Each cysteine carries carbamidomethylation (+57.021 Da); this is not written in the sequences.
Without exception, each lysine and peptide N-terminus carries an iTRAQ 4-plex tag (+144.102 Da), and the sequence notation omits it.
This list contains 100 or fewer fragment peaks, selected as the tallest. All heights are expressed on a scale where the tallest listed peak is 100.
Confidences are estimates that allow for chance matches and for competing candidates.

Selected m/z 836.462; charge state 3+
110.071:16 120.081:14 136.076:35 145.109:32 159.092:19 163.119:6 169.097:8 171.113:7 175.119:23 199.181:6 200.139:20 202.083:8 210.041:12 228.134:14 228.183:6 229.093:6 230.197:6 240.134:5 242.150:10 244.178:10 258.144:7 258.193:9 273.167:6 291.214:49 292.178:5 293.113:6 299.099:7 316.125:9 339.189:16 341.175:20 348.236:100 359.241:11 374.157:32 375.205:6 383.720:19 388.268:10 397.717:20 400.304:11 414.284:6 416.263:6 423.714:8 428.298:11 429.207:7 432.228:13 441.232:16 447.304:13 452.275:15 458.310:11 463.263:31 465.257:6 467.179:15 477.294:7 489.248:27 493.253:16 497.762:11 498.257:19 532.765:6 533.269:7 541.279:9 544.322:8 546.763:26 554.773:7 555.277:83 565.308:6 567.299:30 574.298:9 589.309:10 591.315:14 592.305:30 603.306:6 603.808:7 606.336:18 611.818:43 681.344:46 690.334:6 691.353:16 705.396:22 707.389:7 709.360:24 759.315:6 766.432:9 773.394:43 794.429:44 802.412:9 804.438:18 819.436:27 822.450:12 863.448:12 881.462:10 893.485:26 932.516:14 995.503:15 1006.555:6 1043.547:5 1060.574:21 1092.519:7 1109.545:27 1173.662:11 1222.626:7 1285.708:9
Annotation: 110.071 = imm(H), 145.109 = whole tag, 171.113 = internal IG, 200.139 = internal NI-CO, 202.083 = internal SN, 228.134 = internal NI, 229.093 = internal NN, 242.150 = internal IGA, 291.214 = y1, 316.125 = internal SNN, 339.189 = b2, 341.175 = b5++, 348.236 = y2, 397.717 = b6++, 429.207 = internal NISN, 432.228 = b7-H2O++, 441.232 = b7++, 452.275 = b3, 489.248 = b8-H2O++, 498.257 = b8++, 546.763 = b9-NH3++, 555.277 = b9++, 567.299 = b4, 574.298 = y4-NH3, 591.315 = y4, 603.306 = b10-NH3++, 603.808 = b10-NH3++ 13C, 611.818 = b10++, 681.344 = b5, 766.432 = a6, 794.429 = b6, 863.448 = b7-H2O, 881.462 = b7, 893.485 = b16-H2O++, 995.503 = b8, 1092.519 = b9-NH3, 1109.545 = b9, 1222.626 = b10
Rank 1: GHLDNISNNLLIGAINIENGK
Est. probability: 99%
Also possible: none
Share of listed intensity explained: 52%; From protein: Aconitate hydratase, mitochondrial (Aco2, Q99KI0); Species: Mus musculus; Measured neutral mass: 2506.364 Da

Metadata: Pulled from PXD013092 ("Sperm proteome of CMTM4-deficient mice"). The sample derives from Mus musculus. Enzyme used for proteolysis: trypsin. The peptides were measured on Q Exactive.